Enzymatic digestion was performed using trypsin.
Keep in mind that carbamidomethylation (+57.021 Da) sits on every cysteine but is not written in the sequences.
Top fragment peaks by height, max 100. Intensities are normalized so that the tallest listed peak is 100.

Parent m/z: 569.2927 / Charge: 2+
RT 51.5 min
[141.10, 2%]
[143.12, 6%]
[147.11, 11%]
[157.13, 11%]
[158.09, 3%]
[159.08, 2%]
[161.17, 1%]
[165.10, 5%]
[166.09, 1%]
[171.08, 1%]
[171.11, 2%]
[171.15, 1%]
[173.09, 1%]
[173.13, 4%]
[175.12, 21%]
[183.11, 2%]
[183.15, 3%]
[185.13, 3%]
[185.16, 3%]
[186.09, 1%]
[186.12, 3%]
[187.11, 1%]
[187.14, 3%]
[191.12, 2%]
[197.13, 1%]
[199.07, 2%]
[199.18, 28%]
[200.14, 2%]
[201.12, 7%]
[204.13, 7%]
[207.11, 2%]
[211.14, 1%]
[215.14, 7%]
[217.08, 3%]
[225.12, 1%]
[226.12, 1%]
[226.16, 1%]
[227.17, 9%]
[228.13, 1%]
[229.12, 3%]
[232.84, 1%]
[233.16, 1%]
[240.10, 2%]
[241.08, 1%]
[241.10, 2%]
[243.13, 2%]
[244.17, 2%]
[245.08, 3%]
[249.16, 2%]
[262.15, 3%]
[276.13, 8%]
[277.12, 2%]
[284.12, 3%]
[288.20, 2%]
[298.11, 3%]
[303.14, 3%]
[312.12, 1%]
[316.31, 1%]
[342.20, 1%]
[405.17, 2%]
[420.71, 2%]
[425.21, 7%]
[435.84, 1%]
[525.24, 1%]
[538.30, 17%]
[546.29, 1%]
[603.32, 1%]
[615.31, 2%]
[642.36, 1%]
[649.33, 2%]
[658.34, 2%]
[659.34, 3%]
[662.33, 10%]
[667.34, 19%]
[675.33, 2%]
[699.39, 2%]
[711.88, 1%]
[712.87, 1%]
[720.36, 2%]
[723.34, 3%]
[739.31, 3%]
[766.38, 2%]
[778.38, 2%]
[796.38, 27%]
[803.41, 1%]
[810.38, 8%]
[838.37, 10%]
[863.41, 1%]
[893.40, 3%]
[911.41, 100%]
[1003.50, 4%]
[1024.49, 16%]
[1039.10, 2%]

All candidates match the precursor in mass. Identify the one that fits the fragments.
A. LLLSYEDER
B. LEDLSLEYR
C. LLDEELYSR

C = LLDEELYSR.

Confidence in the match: 0.99
Peak labels: y7 (911.41); a2 (199.18); y6 (796.38); y1 (175.12); y5 (667.34); y4 (538.30); y8 (1024.49); b2 (227.17); y3 (425.21); int(EL-CO) (215.14); int(LD-CO) (201.12); y1-NH3 (158.09); int(DE-CO) (217.08); y7-H2O (893.40); int(DE) (245.08); int(LD) (229.12); y2 (262.15); int(EL) (243.13); y5-H2O (649.33); b3 (342.20); int(EL-H2O) (225.12)